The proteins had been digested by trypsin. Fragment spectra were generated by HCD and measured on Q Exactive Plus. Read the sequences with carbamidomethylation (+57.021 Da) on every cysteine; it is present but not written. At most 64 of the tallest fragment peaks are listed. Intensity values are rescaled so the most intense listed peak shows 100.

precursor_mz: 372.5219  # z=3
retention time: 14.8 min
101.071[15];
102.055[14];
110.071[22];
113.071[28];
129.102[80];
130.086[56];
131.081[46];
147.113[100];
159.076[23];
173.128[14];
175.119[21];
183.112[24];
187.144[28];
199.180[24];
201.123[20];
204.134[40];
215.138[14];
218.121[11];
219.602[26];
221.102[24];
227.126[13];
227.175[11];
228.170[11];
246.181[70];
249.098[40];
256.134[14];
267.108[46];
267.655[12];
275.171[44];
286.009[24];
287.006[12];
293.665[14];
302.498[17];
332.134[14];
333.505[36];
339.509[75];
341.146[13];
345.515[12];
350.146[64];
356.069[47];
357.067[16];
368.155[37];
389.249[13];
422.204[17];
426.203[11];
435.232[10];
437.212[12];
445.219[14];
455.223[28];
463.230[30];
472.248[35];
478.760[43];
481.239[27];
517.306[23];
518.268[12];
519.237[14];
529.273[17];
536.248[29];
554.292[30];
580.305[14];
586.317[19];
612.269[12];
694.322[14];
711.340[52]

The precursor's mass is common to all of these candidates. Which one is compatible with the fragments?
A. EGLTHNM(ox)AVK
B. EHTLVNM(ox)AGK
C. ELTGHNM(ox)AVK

B; EHTLVNM(ox)AGK. b and y ions matched to peaks: 2 for A, 9 for B and 3 for C.

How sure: 0.99
Peaks accounted for: a1 102.06; imm H 110.07; y1-H2O 129.10; y1-NH3 130.09; y1 147.11; y2 204.13; b2-H2O 249.10; b2 267.11; y3 275.17; b3-H2O 350.15; b3 368.16; y4 422.20; b4-H2O 463.23; y5-CH4SO 472.25; b4 481.24; y5 536.25; b5 580.31